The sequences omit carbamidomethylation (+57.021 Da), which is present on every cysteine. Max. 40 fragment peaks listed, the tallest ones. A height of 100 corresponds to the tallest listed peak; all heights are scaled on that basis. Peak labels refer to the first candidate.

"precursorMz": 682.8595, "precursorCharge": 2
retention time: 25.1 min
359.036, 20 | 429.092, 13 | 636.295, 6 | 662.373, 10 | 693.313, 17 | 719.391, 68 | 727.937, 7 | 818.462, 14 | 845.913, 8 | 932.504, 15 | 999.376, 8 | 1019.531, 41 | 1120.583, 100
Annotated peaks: y6 = 662.373, y7 = 719.391, y8 = 818.462, y9 = 932.504, y10 = 1019.531, y11 = 1120.583
Putative peptide: IMTSNVGSSVIEK
Posterior probability: 99%
Modifications: none
Formula: C57H101N15O21S
Calculated monoisotopic mass: 1363.7017 Da
Precursor error: +2.0 ppm
Explained intensity: 76%
Backbone bonds with an ion: 6 of 12
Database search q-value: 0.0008
Precursor neutral mass: 1363.704 Da
Cleavage: one end was not made by the enzyme
Residues the ladder does not order: I1-M2, S8-K13

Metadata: The sample was prepared from Arabidopsis thaliana. Sample conditions: material: rosette leaf, StrepTactin affinity eluate. Peptides were produced with trypsin as the protease. The experiment used Q Exactive as its mass spectrometer.